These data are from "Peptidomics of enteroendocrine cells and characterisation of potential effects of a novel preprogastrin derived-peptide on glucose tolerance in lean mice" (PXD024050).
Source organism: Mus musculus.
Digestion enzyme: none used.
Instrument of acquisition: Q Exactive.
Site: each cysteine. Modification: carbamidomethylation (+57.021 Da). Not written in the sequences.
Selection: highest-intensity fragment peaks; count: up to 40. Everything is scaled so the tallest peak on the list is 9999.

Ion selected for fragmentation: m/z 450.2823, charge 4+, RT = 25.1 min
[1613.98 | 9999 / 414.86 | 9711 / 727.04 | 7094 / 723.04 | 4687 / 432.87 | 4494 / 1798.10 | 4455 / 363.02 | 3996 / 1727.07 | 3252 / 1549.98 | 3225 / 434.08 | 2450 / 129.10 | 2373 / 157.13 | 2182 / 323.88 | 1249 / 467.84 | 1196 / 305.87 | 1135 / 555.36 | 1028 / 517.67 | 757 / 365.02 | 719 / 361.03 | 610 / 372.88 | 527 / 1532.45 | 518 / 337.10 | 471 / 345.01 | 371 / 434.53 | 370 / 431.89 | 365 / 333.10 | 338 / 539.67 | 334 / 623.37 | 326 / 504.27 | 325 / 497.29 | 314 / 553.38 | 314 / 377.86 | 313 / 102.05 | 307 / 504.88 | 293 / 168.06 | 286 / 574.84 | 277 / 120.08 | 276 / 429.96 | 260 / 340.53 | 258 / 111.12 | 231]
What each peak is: 504.27 [y4], 574.84 [y9++], 623.37 [y10++ +P], 1613.98 [y13 +IRV], 1727.07 [y14 +L], 553.38 [b5], 1549.98 [y13-CH4SO], 157.13 [a2], 1798.10 [precursor], 102.05 [immonium E]
Plausible peptides:
  ALIRVPLKKM[Oxidation]KSIRE, probability 0.90
Modified residues: oxidation on M10
Elemental formula: C80H148N24O20S
Calculated monoisotopic mass: 1797.1022 Da
Mass error: -1.2 ppm
Protein: Gastricsin (Pgc, Q9D7R7)
Neutral mass: 1797.100 Da
Stretches of unproven order: I3-V5, L7-K11, S12-E15